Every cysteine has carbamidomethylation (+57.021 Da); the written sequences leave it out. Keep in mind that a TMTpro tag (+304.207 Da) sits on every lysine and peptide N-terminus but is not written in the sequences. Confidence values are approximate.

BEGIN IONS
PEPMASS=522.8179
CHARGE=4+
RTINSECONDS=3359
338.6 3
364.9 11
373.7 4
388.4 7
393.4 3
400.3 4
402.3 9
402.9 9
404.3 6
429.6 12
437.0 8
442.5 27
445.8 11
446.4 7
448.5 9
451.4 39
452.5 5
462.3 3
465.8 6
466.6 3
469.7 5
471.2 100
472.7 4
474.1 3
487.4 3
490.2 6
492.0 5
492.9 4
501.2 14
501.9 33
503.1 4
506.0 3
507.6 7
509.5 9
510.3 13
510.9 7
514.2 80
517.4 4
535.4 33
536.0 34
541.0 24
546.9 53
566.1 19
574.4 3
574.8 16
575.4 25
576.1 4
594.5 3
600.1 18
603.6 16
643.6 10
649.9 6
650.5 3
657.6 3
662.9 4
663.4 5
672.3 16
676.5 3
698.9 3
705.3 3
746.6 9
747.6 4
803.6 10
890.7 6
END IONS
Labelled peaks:
y1 +K: 451.4
y3^2+ +GK: 471.2
y4^2+ +E: 535.4
y5^2+ +E: 600.1
y6^2+ +S: 643.6
y6^3+: 429.6
y7^2+ +G: 672.3
y7^3+: 448.5
b1 +V: 404.3
b2 +L: 517.4
b3 +G: 574.4
b5 +TA: 746.6
b6 +G: 803.6
b6^2+: 402.3
b7 +S: 890.7
b7^2+: 445.8
b8^2+ +E: 510.3
b9^2+ +E: 574.8
b10^2+ +G: 603.6
b4-H2O: 657.6
b7-H2O^2+: 437.0
b9-H2O^2+: 566.1
y2^2+ or y7-H2O^3+: 442.5
y1 M+1: 452.5
b5 M+1: 747.6
Proposed peptide: VLGTAGSEEGKK 99%
Mods: only the fixed ones
Molecular formula: C73[13C]21H161N17[15N]6O28
Share of listed intensity explained: 49%
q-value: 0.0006
Protein: Quinone oxidoreductase (Cryz, P47199)
Protein positions: 176-187
Organism: Mus musculus

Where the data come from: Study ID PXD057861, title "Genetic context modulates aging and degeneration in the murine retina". The sample under study is from Mus musculus. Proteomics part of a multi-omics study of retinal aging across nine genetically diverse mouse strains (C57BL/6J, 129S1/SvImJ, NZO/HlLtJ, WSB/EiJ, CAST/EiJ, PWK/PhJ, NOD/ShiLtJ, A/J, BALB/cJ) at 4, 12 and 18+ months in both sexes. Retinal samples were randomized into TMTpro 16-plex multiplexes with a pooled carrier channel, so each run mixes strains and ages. Cleavage enzyme: trypsin. Which instrument and fragmentation? Orbitrap Eclipse and CID. MS2 resolution: low (0.5 m/z tolerance).